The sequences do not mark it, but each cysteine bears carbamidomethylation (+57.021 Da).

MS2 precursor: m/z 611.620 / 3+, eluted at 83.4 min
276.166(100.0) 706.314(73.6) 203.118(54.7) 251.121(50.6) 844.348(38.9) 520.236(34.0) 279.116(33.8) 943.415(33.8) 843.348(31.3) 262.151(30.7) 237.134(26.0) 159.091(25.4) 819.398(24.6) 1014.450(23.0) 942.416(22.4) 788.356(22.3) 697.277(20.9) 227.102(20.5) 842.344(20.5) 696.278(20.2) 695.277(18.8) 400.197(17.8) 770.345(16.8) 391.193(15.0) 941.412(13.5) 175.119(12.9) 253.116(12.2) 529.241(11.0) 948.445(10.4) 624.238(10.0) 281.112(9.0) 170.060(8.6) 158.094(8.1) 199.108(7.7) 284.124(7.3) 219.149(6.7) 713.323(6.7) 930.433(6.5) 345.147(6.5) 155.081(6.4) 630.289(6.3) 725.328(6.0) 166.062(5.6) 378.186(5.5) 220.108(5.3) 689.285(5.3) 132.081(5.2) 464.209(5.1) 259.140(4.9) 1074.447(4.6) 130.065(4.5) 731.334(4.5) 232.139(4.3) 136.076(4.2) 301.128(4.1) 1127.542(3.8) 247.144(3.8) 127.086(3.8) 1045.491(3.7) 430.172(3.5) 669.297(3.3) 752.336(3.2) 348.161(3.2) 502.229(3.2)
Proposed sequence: VHYETTGPEIWEDTR [firm, 99%]
Calculated mass: 1831.8377 Da; Intensity explained: 52%; Cleavages seen: 13 of 14; From protein: Cysteine synthase (LOC100815330, A0A0R4J2P9); Position in protein: 228-242; Order taken from the database: V1-H2
Peaks accounted for: 276.166 y2; 706.314 y5; 520.236 y4; 237.134 b2; 159.091 imm. W; 819.398 y6; 1014.450 b9; 788.356 b7; 227.102 PE internal; 400.197 b3; 770.345 b7-H2O; 391.193 y3; 175.119 y1; 529.241 b4; 948.445 y7; 158.094 y1-NH3; 199.108 PE-CO internal; 284.124 GPE internal; 713.323 b6-H2O; 930.433 y7-H2O; 345.147 y5-NH3^2; 155.081 GP internal; 630.289 b5; 689.285 y5-NH3; 259.140 y2-NH3; 731.334 b6; 136.076 imm. Y; 301.128 HY internal; 1127.542 b10; 127.086 GP-CO internal; 1045.491 y8; 430.172 HYE internal; 502.229 y4-H2O
Likely co-fragmented peptide: FMVFACSDSR, charge 2, m/z 610.26; its peaks: 262.151 y2; 279.116 b2; 378.186 b3; 464.209 y4; 624.238 y5; 695.277 y6; 842.344 y7; 843.348 b7; 941.412 y8

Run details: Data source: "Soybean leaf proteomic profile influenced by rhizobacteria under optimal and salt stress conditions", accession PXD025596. Organism(s): Glycine max. Sample details: material: leaf; setting: growth chamber, vermiculite; time: 28 days after planting. The proteins underwent trypsin digestion. Spectra from Q Exactive HF.